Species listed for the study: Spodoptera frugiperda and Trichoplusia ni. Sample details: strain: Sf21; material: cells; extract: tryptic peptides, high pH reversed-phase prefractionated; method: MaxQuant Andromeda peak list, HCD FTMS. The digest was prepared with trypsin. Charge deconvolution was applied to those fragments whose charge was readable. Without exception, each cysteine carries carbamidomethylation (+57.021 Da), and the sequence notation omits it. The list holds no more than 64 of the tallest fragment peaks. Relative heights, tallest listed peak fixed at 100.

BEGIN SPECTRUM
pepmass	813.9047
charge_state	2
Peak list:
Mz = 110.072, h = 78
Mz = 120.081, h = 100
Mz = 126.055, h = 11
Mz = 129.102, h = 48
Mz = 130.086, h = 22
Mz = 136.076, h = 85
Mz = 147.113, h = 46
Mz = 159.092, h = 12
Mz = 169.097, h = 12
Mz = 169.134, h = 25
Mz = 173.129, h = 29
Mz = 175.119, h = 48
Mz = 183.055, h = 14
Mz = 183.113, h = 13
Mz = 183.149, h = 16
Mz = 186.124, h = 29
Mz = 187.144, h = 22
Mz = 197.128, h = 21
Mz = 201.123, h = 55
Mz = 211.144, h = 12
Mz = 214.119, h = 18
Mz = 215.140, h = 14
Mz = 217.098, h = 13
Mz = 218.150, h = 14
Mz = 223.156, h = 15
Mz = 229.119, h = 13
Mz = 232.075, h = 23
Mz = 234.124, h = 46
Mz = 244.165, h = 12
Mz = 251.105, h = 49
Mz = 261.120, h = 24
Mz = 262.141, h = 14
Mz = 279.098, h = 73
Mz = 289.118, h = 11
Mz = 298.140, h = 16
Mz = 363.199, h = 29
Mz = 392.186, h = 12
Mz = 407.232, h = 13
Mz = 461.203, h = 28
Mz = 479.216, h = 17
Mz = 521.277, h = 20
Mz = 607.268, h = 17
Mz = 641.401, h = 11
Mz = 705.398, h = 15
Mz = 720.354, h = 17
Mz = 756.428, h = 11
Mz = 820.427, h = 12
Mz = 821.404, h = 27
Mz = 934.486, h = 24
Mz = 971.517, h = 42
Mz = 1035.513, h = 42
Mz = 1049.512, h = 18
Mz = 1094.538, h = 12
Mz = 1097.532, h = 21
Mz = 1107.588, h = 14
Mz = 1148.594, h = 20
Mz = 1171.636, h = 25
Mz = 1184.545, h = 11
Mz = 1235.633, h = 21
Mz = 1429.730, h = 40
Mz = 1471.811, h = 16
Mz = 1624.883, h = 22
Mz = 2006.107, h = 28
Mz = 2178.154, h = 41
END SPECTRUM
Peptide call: YDISLSQDALNM[Oxidation]LK, probability 99%
Monoisotopic mass: 1625.7971 Da | Error: -1.4 ppm | Intensity explained: 37% | Bonds covered: 9 of 13 | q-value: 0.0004 | Order taken from the database: Y1-D2, S6-Q7, A9-L10, M12-L13
Assigned peaks:
mz,ion
129.102,y1-H2O
130.086,y1-NH3
136.076,imm Y
147.113,y1
251.105,a2
279.098,b2
392.186,b3
407.232,y3
461.203,b4-H2O
479.216,b4
521.277,y4
641.401,y6-CH4SO
705.398,y6
756.428,y7-CH4SO
820.427,y7
971.517,y9-CH4SO
1035.513,y9
1148.594,y10
1171.636,y11-CH4SO
1235.633,y11